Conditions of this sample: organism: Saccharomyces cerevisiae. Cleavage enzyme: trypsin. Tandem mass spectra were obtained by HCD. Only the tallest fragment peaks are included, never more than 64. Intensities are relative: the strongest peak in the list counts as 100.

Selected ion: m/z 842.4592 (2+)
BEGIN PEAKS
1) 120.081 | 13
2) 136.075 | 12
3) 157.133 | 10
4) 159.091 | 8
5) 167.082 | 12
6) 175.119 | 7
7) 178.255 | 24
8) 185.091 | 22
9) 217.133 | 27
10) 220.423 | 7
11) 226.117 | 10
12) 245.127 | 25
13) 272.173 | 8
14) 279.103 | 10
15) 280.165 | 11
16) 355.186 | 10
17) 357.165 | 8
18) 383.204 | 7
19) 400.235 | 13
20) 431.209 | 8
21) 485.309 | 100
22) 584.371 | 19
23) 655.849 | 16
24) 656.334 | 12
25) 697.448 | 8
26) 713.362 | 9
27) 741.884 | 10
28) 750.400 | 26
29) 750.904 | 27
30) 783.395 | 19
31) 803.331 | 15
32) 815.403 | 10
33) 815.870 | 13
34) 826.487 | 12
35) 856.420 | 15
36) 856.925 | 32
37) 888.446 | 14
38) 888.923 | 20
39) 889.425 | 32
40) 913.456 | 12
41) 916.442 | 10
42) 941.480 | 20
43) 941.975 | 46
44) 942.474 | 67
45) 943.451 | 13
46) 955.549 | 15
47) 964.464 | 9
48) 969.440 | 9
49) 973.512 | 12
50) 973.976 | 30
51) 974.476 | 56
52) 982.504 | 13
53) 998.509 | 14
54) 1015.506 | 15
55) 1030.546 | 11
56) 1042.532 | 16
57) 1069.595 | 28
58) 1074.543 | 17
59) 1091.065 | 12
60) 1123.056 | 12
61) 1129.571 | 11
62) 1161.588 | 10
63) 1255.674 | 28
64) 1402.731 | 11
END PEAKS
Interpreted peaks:
ion	m/z
y4	485.309
y5 +V	584.371
y6 +I	697.448
y7 +E	826.487
y8 +E	955.549
y9 +N	1069.595
y10 +W	1255.674
y11 +F	1402.731
y12++ +P	750.400
y12-NH3++	741.884
b8-H2O	969.440
a2	157.133
internal PFW	431.209
imm. F	120.081
imm. W	159.091
y12++ 13C	750.904
Putative IDs:
1. ALPFWNEEIVPQIK [0.99]
PTMs: none; Formula: C81H122N18O21; Mass error: +0.4 ppm; Share of listed intensity explained: 29%; Bonds covered: 9 of 13